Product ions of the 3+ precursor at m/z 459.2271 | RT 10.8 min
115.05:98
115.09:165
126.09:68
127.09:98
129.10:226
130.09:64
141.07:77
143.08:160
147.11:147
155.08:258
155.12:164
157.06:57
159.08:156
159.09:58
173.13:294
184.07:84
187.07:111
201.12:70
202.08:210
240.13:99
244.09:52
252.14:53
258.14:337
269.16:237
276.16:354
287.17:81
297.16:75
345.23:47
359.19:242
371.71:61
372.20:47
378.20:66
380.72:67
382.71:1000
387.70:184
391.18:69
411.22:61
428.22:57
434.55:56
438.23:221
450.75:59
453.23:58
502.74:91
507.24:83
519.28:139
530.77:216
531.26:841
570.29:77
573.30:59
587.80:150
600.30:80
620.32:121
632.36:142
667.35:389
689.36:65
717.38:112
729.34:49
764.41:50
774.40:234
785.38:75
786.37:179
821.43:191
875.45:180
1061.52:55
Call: GGSLGEN(deam)QIKDEK [98%]
PTMs: deamidation on N7
Chemical formula: C56H94N16O24
Intensity explained: 38%
Backbone bonds with an ion: 11 of 12
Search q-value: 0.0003
Source protein: Caldesmon 1 (Cald1, E9QA16)
Neutral mass: 1374.659 Da
Assignments:
mz,ion
115.05,b2
129.10,y1-H2O
130.09,y1-NH3
147.11,y1
184.07,b3-H2O
202.08,b3
258.14,y2-H2O
276.16,y2
297.16,b4-H2O
371.71,y6-H2O²⁺
372.20,y6-NH3²⁺
380.72,y6²⁺
391.18,y3
438.23,y7²⁺
453.23,prec-H2O³⁺
502.74,y8²⁺
519.28,y4
531.26,y9²⁺
587.80,y10²⁺
632.36,y5
875.45,y7
1061.52,y9

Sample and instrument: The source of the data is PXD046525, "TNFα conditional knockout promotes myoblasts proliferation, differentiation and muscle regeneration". Species of origin: Mus musculus. The sample was digested using trypsin. Which instrument and fragmentation? Orbitrap Exploris 480 and HCD.